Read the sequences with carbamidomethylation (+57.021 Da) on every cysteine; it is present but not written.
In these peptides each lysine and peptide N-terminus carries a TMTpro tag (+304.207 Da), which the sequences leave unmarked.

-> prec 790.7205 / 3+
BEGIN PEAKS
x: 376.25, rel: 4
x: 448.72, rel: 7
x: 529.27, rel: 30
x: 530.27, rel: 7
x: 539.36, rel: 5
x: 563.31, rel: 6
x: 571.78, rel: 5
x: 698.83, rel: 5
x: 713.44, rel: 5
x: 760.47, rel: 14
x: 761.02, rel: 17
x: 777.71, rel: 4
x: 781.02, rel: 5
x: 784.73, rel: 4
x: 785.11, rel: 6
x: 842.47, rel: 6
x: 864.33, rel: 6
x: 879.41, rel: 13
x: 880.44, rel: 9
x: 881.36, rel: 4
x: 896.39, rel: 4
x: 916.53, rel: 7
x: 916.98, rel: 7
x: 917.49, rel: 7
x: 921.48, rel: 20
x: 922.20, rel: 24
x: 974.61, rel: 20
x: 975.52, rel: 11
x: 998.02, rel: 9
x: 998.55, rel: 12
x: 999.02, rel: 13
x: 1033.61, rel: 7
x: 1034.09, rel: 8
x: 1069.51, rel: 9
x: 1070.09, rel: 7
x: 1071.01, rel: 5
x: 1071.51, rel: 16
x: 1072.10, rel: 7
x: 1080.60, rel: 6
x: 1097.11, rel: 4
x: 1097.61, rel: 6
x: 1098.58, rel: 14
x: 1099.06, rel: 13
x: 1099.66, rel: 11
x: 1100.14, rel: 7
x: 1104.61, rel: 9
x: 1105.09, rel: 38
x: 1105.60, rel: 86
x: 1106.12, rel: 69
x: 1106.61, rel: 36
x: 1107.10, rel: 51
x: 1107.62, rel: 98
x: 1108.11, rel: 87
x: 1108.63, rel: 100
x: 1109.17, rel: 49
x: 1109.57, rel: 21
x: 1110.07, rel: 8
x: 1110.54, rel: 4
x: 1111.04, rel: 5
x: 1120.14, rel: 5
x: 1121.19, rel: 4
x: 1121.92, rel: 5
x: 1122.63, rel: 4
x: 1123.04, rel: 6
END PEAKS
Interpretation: AYSSFNPAMSNPNRPPCR
Confidence: very likely
PTMs: only the fixed ones | Molecular formula: C95[13C]7H157N29[15N]2O30S2 | Cleavages seen: 9 of 17 | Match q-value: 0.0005 | Stretches of unproven order: F5-N6, A8-M9, S10-N11, P12-R14, P15-C17
Labelled peaks:
mz,ion
376.25,b1
529.27,y4
530.27,y4 iso1
539.36,b2
698.83,y12++
713.44,b4
842.47,b5-H2O
879.41,y7-NH3
880.44,y7-NH3 iso1
896.39,y7
916.53,y16++
921.48,b14++
974.61,b6
975.52,b6 iso1
998.02,y17++
1071.51,b7
1097.61,y9
1098.58,b17++

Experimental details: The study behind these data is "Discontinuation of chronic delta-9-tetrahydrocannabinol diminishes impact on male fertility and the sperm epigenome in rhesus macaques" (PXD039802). This sample is of Macaca mulatta origin. Seminal fluid proteins digested on S-Trap micro with trypsin, labelled with TMTpro 18-plex in two plexes with pooled references; 2D reversed-phase fractionation (20 fractions), 140-min LC, Orbitrap Fusion SPS-MS3. Conditions of this sample: run type: fraction series; material: seminal fluid; mixed conditions: pre-THC, moderate THC, heavy THC and post-discontinuation samples plus pooled reference. Proteolysis was carried out with trypsin. The experiment used Orbitrap Fusion as its mass spectrometer. Fragment masses are of low resolution, good to about 0.5 m/z.